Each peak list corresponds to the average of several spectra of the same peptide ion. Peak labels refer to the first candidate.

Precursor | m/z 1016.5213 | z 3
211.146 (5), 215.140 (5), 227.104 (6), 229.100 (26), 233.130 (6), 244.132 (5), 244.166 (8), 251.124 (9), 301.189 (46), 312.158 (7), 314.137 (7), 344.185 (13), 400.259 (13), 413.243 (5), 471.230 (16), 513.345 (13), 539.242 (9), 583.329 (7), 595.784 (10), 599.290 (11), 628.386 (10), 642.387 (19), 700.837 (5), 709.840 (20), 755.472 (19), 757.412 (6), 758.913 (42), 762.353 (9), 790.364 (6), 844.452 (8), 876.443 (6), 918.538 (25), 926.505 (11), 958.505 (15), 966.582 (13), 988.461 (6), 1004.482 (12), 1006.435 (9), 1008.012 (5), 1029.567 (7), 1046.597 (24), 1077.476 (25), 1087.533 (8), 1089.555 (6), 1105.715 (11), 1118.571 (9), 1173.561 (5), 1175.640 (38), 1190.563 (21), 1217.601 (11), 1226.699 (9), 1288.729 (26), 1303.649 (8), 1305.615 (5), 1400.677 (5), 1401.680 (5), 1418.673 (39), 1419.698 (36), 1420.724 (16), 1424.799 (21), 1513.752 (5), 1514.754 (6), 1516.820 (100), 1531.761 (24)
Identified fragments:
211.146: int IP
229.100: int PM
244.166: y2
301.189: y3
314.137: b3-H2O
400.259: y4
413.243: int ALLD
471.230: int PMLE
513.345: y5
539.242: b10(2+)
595.784: b11(2+)
599.290: int PMLEQ
642.387: y6
700.837: b13-H2O(2+)
709.840: b13(2+)
755.472: y7
758.913: y13(2+)
762.353: int PMLEQY
790.364: b7
918.538: y8
1006.435: b9
1029.567: y9-NH3
1046.597: y9
1077.476: b10
1175.640: y10
1190.563: b11
1288.729: y11
1303.649: b12
1400.677: b13-H2O
1401.680: b13-H2O isotope
1418.673: b13
1419.698: b13 isotope
1420.724: b13 2nd isotope
1513.752: b14-H2O
1514.754: b14-H2O isotope
1516.820: y13
1531.761: b14
Peptide call: TTEENSKSEALLDIPMLEQYLELVGPK - confident
Calculated monoisotopic mass: 3046.5420 Da
Share of listed intensity explained: 75%
Protein: Aerobic respiration control sensor protein ArcB (arcB, P0AEC3)

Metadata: Origin (species): Escherichia coli. The method of fragmentation was HCD.